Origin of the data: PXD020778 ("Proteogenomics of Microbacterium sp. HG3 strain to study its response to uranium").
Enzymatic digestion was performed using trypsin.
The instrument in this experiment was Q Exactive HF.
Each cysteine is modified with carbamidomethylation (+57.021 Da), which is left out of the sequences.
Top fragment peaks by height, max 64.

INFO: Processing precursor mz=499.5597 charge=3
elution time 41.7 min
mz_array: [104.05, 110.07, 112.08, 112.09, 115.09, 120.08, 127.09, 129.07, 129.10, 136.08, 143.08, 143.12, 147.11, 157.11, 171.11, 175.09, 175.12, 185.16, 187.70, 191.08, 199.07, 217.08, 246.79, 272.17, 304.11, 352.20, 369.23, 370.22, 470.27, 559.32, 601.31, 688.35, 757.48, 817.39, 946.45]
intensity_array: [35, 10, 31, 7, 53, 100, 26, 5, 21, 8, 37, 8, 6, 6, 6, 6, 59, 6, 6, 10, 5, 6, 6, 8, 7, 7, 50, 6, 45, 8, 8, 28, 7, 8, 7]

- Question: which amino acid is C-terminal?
  R (arginine).

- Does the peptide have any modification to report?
  Negative.

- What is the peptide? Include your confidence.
  AASSDTFESMTPPR
Estimated confidence: confident

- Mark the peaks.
  y(1) 175.12; y(2) 272.17; y(3) 369.23; y(4) 470.27; y(5) 601.31; y(6) 688.35; y(7) 817.39; b(2) 143.08; y(1)-H2O 157.11; y(3)-NH3 352.20; y(8)-H2O 946.45; a(2) 115.09; internal SDT 304.11; imm. M 104.05; imm. R-NH3 112.09; imm. F 120.08

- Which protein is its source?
  Translational GTPase TypA (typA, A0ACD4B2Q7, Microbacterium maritypicum), residues 574 to 587.